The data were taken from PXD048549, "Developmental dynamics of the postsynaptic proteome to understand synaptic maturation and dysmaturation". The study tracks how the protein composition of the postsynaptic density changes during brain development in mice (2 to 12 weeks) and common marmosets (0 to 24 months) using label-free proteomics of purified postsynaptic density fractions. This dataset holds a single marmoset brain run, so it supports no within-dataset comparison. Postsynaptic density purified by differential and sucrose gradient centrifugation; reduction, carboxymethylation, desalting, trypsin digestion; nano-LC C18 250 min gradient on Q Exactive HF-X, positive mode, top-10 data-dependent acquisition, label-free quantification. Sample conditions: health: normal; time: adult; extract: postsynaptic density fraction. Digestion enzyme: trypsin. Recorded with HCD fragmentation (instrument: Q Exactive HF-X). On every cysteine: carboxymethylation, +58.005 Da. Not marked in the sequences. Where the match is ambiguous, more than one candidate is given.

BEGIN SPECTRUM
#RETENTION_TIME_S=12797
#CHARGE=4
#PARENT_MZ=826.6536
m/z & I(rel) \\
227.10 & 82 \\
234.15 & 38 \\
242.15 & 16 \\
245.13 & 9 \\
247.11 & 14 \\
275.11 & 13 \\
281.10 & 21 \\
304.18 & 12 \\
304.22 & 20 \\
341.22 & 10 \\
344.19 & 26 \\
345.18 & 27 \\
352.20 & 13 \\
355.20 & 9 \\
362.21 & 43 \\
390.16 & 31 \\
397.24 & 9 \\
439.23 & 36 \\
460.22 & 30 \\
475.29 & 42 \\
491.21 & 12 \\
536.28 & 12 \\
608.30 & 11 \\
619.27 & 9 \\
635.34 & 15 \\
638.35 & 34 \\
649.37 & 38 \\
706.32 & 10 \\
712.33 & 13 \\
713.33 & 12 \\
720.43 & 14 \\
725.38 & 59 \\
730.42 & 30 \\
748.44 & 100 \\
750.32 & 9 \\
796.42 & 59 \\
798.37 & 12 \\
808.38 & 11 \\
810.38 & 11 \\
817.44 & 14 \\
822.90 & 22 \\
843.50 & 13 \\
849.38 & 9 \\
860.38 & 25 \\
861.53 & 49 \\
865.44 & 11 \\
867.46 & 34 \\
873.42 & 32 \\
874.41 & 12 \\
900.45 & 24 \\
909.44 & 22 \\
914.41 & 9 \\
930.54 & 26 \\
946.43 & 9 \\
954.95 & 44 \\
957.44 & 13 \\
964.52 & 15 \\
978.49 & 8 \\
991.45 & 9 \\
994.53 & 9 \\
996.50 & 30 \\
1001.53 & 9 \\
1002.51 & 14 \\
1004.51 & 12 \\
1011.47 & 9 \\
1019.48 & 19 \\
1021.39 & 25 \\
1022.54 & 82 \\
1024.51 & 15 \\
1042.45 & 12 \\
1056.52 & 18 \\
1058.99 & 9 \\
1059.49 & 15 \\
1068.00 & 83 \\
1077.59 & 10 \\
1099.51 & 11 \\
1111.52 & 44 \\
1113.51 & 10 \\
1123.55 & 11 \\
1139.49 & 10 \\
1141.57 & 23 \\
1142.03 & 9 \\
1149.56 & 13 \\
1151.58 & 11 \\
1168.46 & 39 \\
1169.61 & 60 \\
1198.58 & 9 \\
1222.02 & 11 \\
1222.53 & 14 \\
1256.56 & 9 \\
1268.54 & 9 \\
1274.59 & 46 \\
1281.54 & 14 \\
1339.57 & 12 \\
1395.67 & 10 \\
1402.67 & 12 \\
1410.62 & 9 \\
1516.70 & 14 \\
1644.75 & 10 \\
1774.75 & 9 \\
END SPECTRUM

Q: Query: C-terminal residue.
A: Lysine [K].

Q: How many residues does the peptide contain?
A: The peptide is 29 residues long.

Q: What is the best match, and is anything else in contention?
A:
1) ITHSPLVICFPEYTGANKYDEAASYIQSK	0.99

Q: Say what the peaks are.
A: int. PE (227.10), y2 (234.15), int. IQ (242.15), int. FP (245.13), int. IC-CO (247.11), int. IC (275.11), y3-H2O (344.19), y3-NH3 (345.18), b3 (352.20), y3 (362.21), int. PEY (390.16), int. SPLV (397.24), b4 (439.23), y4 (475.29), int. PEYT (491.21), b5 (536.28), y5 (638.35), b6 (649.37), y19+++ (712.33), y6 (725.38), b7-H2O (730.42), b7 (748.44), y7 (796.42), y15++ (822.90), b8-H2O (843.50), y8 (867.46), y16++ (873.42), y17-NH3++ (946.43), y17++ (954.95), y9-H2O (978.49), y9 (996.50), y18++ (1019.48), b9 (1022.54), y19-H2O++ (1058.99), y19-NH3++ (1059.49), y19++ (1068.00), y10 (1111.52), b10-H2O (1151.58), b10 (1169.61), y11 (1274.59), y12 (1402.67)
Looks chimeric with: ASLTLFCPEEGDWK (2+), giving y7 (860.38), y8 (1021.39), y9 (1168.46), y10 (1281.54)